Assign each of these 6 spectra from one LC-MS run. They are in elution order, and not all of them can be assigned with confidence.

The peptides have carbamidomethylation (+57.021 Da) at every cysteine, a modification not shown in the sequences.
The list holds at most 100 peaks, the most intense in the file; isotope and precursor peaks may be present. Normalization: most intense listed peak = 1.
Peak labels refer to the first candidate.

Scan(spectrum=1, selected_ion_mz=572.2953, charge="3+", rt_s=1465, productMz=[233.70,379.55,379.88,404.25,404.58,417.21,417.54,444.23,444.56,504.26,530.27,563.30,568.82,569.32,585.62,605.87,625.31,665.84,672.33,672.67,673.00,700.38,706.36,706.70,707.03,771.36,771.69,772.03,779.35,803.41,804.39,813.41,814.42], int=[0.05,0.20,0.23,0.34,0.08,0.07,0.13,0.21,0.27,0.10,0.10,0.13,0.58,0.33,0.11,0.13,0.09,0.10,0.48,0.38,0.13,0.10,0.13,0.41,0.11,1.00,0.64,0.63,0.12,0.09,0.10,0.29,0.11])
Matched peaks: no assignments
Putative IDs: unidentified
Neutral mass: 1713.864 Da

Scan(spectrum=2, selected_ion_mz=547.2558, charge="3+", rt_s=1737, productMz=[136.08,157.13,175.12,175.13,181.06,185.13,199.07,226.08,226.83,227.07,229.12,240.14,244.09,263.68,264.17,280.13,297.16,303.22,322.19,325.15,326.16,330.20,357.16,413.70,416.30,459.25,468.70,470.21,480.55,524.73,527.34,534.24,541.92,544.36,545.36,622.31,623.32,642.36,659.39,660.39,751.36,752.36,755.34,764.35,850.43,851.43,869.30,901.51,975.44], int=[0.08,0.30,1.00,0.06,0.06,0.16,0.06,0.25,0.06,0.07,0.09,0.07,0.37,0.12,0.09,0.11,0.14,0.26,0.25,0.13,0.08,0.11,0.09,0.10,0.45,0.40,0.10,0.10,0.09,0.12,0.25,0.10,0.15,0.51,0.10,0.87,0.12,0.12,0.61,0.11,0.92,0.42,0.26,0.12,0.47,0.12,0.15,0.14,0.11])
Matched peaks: no assignments
Putative IDs: unknown
Neutral mass: 1638.746 Da

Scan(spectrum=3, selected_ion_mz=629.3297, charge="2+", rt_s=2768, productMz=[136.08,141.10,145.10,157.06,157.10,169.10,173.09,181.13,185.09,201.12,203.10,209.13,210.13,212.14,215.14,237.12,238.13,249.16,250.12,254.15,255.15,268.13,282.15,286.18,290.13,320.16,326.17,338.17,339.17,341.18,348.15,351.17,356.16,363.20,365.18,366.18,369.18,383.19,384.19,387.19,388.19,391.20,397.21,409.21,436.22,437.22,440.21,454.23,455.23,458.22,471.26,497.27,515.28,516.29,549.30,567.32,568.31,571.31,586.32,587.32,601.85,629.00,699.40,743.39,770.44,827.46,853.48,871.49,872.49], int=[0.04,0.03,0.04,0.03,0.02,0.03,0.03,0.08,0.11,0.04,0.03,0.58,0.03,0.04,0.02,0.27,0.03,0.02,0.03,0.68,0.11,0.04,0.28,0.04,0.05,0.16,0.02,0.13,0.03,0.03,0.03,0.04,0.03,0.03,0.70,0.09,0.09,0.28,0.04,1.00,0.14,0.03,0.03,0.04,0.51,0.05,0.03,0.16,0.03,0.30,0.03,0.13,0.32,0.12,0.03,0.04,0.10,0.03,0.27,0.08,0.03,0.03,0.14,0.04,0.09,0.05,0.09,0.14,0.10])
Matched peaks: no assignments
Putative IDs: no peptide assigned
Neutral mass: 1256.645 Da

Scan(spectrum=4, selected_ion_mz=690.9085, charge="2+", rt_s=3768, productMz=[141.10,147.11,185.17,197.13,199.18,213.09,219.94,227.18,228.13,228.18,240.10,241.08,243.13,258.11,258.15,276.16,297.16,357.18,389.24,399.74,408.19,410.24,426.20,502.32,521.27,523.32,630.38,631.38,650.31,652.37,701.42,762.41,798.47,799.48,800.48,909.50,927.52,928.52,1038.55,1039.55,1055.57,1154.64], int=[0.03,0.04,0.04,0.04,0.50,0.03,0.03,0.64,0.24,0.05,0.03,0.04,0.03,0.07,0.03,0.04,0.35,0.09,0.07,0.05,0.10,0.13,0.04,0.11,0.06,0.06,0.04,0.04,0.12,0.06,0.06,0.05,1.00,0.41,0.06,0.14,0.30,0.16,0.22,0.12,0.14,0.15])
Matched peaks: no assignments
Putative IDs: not identified
Neutral mass: 1379.802 Da

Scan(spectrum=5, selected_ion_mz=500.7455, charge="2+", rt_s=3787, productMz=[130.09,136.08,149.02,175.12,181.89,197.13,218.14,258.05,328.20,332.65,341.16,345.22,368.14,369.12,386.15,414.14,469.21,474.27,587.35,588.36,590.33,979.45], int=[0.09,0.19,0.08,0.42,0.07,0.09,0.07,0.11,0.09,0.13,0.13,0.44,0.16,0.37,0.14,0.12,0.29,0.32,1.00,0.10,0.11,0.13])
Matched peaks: no assignments
Putative IDs: no confident match
Neutral mass: 999.476 Da

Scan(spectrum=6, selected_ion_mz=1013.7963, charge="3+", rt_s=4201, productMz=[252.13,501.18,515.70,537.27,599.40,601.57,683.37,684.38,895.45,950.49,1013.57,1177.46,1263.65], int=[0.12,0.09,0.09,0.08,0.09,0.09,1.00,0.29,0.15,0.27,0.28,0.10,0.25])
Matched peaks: y6 683.37, y6 isotope 684.38, y12 1263.65, y8 895.45, b11 1177.46, b5 501.18, internal-PPENV 537.27
Putative IDs: {"CGPGEPAYTDEPVNMSAPATVPDPPENVK": "60%", "other": "40%"}
Neutral mass: 3038.367 Da

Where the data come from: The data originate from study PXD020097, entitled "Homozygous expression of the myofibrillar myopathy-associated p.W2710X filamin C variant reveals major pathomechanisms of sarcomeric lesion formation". Organism of origin: Mus musculus. The sample: material: soleus muscle fiber sarcoplasm, laser-microdissected; extract: tryptic digest. enzyme=trypsin. Acquisition instrument: Q Exactive.